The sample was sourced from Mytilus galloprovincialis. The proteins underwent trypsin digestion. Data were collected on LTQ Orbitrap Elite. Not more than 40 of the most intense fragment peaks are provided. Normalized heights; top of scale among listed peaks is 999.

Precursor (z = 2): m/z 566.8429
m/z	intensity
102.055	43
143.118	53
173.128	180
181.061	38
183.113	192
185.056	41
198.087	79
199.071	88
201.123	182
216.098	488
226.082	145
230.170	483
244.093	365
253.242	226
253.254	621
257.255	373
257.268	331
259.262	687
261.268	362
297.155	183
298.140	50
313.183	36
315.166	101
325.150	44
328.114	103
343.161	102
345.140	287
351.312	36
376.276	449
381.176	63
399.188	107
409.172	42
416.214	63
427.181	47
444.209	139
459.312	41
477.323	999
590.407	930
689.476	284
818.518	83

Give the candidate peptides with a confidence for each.
#1 VTNEVITK(+229.16): 99%

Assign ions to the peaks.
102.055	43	immonium E
143.118	53	unknown
173.128	180	a2+
181.061	38	unknown
183.113	192	b2-H2O+
185.056	41	unknown
198.087	79	int TN-H2O
199.071	88	unknown
201.123	182	b2+
216.098	488	int TN
226.082	145	int NE-H2O
230.170	483	cleaved tag
244.093	365	int NE
253.242	226	unknown
253.254	621	unknown
257.255	373	unknown
257.268	331	unknown
259.262	687	unknown
261.268	362	unknown
297.155	183	b3-H2O+
298.140	50	b3-NH3+
313.183	36	unknown
315.166	101	b3+
325.150	44	int NEV-H2O
328.114	103	unknown
343.161	102	int NEV
345.140	287	int TNE
351.312	36	unknown
376.276	449	y1+
381.176	63	unknown
399.188	107	unknown
409.172	42	unknown
416.214	63	a4+
427.181	47	b4-NH3+
444.209	139	b4+
459.312	41	y2-H2O+
477.323	999	y2+
590.407	930	y3+
689.476	284	y4+
818.518	83	y5+

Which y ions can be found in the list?
y1, y2, y3, y4 and y5.